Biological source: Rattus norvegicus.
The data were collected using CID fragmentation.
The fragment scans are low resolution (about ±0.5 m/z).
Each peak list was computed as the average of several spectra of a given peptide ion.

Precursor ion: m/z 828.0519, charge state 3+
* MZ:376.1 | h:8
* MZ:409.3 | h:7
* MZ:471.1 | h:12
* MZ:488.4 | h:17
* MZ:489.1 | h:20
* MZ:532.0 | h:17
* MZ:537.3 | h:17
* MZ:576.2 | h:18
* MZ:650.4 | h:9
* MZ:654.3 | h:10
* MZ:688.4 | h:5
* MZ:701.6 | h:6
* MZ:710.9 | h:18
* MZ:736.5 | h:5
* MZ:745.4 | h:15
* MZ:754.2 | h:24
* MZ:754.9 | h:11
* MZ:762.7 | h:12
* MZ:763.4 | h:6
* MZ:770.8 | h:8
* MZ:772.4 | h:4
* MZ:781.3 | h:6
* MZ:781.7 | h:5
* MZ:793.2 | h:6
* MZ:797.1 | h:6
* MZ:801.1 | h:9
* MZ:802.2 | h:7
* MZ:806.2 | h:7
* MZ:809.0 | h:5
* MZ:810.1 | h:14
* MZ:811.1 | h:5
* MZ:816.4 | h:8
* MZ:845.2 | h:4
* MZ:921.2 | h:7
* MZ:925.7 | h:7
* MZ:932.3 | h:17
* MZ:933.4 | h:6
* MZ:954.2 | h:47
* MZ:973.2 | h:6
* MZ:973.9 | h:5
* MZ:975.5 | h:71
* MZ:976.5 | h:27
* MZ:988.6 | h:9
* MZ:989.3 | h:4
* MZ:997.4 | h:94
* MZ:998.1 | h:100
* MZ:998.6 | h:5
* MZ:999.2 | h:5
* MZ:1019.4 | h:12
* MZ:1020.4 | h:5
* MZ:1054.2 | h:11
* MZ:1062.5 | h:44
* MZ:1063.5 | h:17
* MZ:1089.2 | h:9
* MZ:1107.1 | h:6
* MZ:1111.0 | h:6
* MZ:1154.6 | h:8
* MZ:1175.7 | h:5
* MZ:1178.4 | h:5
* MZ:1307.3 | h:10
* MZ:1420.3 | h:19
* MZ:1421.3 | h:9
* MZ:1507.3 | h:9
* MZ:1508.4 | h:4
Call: C(pyrocam)MTLSGC(cam)QSVAEISPDLIQFSR
Estimated probability: 0.99
Other candidates: n/a
Modifications: cyclised carbamidomethylation on C1 and carbamidomethylation on C7; Calculated monoisotopic mass: 2481.1338 Da; Bond coverage: 17 of 21; Protein: 2-Hydroxyacid oxidase 2 (Hao2, Q07523); Organism: Rattus norvegicus; Residues the ladder does not order: C1-T3, S9-V10, P15-D16
Fragment annotation:
* 376.1 = b3
* 409.3 = y3
* 471.1 = b4-H2O
* 488.4 = y8²⁺
* 489.1 = b4
* 532.0 = y9²⁺
* 537.3 = y4
* 576.2 = b5
* 650.4 = y5
* 654.3 = b12²⁺
* 688.4 = y12²⁺
* 710.9 = b13²⁺
* 745.4 = y6-H2O or b14-H2O²⁺
* 754.2 = b14²⁺
* 763.4 = y6
* 772.4 = y14-H2O²⁺
* 781.3 = y14²⁺
* 793.2 = b7
* 921.2 = b8
* 925.7 = y16²⁺
* 954.2 = y17²⁺
* 975.5 = y8
* 976.5 = y8 M+1
* 988.6 = y18-H2O²⁺
* 997.4 = y18²⁺
* 1054.2 = y19²⁺
* 1062.5 = y9
* 1063.5 = y9 M+1
* 1111.0 = b20²⁺
* 1154.6 = b21²⁺
* 1175.7 = y10
* 1178.4 = b11